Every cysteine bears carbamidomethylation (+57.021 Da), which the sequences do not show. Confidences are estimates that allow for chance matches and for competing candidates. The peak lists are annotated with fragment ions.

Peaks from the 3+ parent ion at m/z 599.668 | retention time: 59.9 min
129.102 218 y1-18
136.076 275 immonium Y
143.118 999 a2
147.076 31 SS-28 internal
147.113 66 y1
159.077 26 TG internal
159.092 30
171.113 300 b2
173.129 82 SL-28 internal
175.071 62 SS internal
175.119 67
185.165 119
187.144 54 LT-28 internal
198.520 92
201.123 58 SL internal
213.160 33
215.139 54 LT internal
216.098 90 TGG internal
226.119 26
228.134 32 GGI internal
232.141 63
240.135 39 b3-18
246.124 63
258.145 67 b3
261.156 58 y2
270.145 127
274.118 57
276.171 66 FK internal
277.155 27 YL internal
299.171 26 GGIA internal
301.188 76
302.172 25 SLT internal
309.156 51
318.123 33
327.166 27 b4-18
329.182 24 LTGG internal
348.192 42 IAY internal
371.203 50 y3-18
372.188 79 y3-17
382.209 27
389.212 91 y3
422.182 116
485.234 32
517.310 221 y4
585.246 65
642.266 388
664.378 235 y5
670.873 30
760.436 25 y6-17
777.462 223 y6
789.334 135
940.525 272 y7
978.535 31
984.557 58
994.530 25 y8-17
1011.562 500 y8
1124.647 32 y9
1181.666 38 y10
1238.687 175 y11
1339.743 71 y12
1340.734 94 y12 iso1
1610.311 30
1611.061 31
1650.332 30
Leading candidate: AVSSLTGGIAYLFKQNK
Estimated confidence: firm
Other contenders: none
Modified residues: none
Theoretical neutral mass: 1795.9832 Da
Intensity explained: 73%
Bonds covered: 14 of 16
Protein match: Dihydrolipoyl dehydrogenase (G4VCN8)
Protein's organism: Schistosoma mansoni
Measured neutral mass: 1795.982 Da
Likely interfering peptide: LVSWYDNEFGYSCR (3+, m/z 599.27): y1 = 175.119, b2 = 213.160, y3 = 422.182, y4 = 585.246, y5 = 642.266, y6 = 789.334

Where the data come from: Origin (species): Schistosoma mansoni. Experimental condition: material: esophageal fragment; time: adult, 45 days after mouse infection. The protease used was trypsin.